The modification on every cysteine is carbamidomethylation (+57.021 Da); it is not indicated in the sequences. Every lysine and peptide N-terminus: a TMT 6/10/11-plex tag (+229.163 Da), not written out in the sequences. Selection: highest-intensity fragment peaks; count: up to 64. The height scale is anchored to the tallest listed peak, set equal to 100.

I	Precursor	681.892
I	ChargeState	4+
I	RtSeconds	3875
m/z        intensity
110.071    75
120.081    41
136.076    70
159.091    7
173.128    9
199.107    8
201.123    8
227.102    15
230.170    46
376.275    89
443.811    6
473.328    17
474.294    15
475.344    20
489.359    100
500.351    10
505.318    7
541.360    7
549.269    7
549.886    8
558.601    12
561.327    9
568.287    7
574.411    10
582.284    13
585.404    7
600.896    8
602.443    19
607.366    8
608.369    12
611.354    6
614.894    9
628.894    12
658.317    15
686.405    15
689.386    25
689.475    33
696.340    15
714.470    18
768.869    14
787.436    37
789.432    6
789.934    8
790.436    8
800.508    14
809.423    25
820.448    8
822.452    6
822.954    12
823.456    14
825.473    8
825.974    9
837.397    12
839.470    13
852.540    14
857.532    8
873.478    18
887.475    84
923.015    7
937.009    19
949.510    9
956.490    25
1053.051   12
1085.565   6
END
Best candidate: MLSQPLKDSDAEVYSIIK
Confidence: almost certain, 99%
Competing matches: none close
PTMs: only the fixed ones
Formula: C114[13C]12H209N24[15N]3O36S
Calculated monoisotopic mass: 2723.5388 Da
Explained intensity: 53%
From protein: Serine hydroxymethyltransferase, cytosolic (Shmt1, P50431)
Residues: 15-32
Order not shown by the fragments: M1-L2, P5-K7, S9-D10
Annotated peaks: 376.275 (y1); 489.359 (y2); 602.443 (y3); 689.475 (y4); 852.540 (y5); 474.294 (b2); 561.327 (b3); 689.386 (b4); 628.894 (b7++); 686.405 (b8++); 787.436 (b10++); 822.954 (b11++); 887.475 (b12++); 937.009 (b13++); 1053.051 (b15-H2O++); 173.128 (internal LS-CO); 201.123 (internal LS); 136.076 (Y immonium); 230.170 (cleaved tag); 823.456 (b11++ M+1)

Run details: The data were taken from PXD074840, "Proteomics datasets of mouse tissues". Taxonomy: Mus musculus. Peptides were produced with trypsin as the protease. The spectra come from Orbitrap Exploris 240, and fragmentation was by HCD.